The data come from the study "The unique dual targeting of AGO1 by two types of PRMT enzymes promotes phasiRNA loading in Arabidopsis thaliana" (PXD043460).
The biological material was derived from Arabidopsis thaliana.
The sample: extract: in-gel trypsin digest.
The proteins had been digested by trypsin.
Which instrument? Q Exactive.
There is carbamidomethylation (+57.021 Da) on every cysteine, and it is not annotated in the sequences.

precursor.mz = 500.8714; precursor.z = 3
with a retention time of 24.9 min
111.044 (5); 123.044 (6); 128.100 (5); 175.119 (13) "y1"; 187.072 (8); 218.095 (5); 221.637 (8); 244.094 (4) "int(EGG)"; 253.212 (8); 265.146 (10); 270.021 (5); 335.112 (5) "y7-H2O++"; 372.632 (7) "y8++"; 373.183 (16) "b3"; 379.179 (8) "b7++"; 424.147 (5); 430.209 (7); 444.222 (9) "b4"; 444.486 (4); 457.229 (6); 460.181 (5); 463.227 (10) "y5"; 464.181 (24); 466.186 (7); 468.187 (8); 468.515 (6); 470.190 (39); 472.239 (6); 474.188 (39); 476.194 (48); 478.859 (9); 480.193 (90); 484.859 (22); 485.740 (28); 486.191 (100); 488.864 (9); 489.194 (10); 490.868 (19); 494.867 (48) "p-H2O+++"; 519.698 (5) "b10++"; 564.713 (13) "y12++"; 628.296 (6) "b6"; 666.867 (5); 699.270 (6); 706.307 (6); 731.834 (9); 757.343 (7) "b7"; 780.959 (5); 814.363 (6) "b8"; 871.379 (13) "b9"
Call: RTDAPSEGGEGSGSR plus a calcium ion in place of two protons (+37.947 Da), site not determined, 90%
Measured neutral mass: 1499.592 Da